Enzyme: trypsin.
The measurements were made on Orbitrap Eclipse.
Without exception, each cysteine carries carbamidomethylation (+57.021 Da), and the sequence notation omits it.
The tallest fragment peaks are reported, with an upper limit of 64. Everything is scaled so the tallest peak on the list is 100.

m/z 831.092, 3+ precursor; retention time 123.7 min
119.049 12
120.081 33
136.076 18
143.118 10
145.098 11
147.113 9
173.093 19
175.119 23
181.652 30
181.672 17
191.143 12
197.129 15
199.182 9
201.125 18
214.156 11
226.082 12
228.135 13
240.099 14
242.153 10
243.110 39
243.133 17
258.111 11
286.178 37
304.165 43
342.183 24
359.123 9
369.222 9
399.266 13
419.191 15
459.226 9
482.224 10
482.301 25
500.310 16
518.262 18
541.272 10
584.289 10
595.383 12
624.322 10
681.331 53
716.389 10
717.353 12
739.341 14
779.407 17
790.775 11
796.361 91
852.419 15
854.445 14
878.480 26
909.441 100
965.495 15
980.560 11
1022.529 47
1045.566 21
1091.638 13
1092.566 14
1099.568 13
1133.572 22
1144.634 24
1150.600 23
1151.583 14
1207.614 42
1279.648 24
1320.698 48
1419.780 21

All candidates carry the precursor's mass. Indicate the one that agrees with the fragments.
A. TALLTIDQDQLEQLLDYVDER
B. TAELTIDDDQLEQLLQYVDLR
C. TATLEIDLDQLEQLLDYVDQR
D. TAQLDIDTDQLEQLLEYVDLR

Choice A, TALLTIDQDQLEQLLDYVDER.

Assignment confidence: 99%
Matched peaks: y1 +R (175.119) | y2 +E (304.165) | y3 +D (419.191) | y4 +V (518.262) | y5 +Y (681.331) | y6 +D (796.361) | y7 +L (909.441) | y8 +L (1022.529) | y9 +Q (1150.600) | y10 +E (1279.648) | b2 +TA (173.093) | b3 +L (286.178) | b4 +L (399.266) | b5 +T (500.310) | b10 (1099.568) | y9-NH3 (1133.572) | y19-NH3++ (1151.583) | b5-H2O (482.301) | b6-H2O (595.383) | a2 (145.098) | internal-QL-CO (214.156) | internal-EQ-H2O (240.099) | internal-QL (242.153) | internal-EQ (258.111) | internal-DQD (359.123) | imm Y (136.076)